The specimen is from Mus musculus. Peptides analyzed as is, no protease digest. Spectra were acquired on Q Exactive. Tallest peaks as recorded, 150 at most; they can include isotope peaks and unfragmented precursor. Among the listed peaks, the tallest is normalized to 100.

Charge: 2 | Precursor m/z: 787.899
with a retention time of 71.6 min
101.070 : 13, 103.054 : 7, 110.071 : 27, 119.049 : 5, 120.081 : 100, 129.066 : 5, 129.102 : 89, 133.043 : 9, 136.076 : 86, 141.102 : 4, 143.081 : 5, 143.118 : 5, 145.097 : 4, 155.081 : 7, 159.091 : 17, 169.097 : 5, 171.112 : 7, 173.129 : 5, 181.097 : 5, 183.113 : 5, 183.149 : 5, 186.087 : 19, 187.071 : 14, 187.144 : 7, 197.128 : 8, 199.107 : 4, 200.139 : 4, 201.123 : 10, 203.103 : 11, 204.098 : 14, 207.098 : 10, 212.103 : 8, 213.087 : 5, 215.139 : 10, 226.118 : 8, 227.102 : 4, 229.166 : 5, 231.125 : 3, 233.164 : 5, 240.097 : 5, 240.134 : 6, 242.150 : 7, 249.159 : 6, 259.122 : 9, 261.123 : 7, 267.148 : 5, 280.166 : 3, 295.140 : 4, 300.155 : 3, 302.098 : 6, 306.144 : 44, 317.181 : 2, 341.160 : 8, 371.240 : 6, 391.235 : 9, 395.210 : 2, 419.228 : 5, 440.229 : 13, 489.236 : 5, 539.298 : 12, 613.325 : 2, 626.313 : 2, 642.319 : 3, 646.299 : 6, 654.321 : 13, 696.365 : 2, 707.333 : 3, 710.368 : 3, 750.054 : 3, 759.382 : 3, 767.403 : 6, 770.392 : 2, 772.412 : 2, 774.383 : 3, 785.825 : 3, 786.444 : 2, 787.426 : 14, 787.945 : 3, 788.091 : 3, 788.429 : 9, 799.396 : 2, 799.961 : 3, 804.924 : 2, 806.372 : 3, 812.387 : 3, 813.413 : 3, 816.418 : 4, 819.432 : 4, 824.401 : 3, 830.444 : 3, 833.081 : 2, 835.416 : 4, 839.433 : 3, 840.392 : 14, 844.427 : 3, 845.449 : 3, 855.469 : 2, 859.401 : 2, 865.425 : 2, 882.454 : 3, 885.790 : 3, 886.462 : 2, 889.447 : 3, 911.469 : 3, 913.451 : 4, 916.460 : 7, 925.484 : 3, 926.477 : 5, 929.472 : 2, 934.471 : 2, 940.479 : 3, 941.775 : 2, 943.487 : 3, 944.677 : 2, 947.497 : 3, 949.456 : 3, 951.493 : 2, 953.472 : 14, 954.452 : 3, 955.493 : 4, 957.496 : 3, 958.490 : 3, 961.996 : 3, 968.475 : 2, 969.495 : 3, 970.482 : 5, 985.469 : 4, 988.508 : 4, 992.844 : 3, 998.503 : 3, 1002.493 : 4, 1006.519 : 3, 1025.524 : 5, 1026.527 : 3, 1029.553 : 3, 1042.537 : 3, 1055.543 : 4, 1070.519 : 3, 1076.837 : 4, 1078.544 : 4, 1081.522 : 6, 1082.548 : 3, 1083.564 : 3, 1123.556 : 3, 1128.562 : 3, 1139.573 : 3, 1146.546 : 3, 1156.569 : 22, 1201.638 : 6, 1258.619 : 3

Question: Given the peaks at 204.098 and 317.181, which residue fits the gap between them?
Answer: The interval measures 113.083 and matches leucine or isoleucine (L/I), residue mass 113.084.

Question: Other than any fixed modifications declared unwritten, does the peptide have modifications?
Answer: Negative.

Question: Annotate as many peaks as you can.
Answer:
- y2+, 204.098
- y3+, 317.181
- y8+, 816.418
- y9+, 1002.493
- y11+, 1156.569
- b2+, 143.081
- b3+, 306.144
- b4+, 419.228
- b7+, 759.382
- b12+, 1258.619
- y2-H2O+, 186.087
- y2-NH3+, 187.071
- y3-NH3+, 300.155
- y8-NH3+, 799.396
- y9-NH3+, 985.469
- a4+, 391.235
- DGE internal, 302.098
- PGW internal, 341.160
- PGWV internal, 440.229
- PGWVV internal, 539.298
- PGWVVD internal, 654.321
- immonium Q, 101.070
- immonium Y, 136.076
- immonium W, 159.091

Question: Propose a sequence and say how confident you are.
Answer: AAYIPGWVVDGEIQG (99%)

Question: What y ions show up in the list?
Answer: y2, y3, y8, y9 and y11.

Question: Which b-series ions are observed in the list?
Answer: b2, b3, b4, b7 and b12.

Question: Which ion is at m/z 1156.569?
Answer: The ion y11+ accounts for m/z 1156.569: the last 11 residues (PGWVVDGEIQG), charge 1+.